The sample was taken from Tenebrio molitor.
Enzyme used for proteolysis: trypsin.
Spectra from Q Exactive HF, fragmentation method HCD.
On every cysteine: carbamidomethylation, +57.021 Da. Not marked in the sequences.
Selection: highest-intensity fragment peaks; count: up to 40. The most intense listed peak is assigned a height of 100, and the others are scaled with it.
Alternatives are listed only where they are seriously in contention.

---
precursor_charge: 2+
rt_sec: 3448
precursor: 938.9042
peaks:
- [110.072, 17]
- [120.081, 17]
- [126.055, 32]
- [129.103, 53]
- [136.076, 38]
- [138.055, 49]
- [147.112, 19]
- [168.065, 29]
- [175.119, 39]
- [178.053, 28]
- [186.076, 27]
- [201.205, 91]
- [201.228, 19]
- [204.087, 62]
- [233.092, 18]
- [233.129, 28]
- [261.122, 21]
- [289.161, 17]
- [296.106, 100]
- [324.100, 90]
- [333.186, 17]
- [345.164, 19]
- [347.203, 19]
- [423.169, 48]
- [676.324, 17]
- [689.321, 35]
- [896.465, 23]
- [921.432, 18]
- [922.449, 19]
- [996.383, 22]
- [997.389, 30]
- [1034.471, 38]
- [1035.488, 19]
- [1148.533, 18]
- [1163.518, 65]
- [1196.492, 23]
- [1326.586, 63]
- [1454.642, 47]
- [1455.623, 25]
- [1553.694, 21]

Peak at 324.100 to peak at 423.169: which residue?
The two peaks differ by 99.069; this matches valine (V), residue mass 99.068.

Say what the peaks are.
* 175.12 = y1 +R
* 347.20 = y3 +AT
* 676.32 = y6 +EAE
* 1034.47 = y9 +TQE
* 1163.52 = y10 +E
* 1326.59 = y11 +Y
* 1454.64 = y12 +Q
* 1553.69 = y13 +V
* 324.10 = b2 +CY
* 423.17 = b3 +V
* 296.11 = a2
* 136.08 = immonium Y

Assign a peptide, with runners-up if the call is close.
CYVQYETQEEAEATR 0.99